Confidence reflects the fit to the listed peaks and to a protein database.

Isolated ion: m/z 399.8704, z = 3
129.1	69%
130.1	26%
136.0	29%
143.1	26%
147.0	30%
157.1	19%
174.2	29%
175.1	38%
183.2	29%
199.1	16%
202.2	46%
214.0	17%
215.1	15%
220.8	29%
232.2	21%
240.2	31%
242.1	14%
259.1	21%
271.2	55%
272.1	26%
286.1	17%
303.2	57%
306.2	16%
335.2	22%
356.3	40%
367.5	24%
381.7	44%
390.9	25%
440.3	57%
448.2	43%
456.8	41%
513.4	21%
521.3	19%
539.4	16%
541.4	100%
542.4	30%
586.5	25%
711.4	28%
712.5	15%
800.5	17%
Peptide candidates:
1. DGINSGITHAGR (confident, 99%)
Molecular formula: C48H80N18O18 | Calculated monoisotopic mass: 1196.5898 Da | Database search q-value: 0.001 | Source protein: Suprabasin (SBSN, Q6UWP8) | Residues: 52-63 | Residues the ladder does not order: D1-G2, N4-S5, G6-I7
Labelled peaks:
* 541.4 = y5
* 440.3 = y4
* 303.2 = y3
* 271.2 = y5++
* 448.2 = b9++
* 456.8 = y9++
* 356.3 = y7++
* 175.1 = y1
* 542.4 = y5 iso1
* 220.8 = y4++
* 711.4 = y7
* 390.9 = y8-H2O++
* 513.4 = y10++
* 232.2 = y2
* 157.1 = y1-H2O
* 286.1 = b3
* 712.5 = y7 iso1

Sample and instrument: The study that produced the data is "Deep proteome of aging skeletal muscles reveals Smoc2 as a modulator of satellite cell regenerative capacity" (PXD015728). This one is from Homo sapiens. The protein sample was treated with trypsin for digestion. Recorded on Orbitrap Fusion Lumos. Fragment m/z values are accurate only to about 0.5.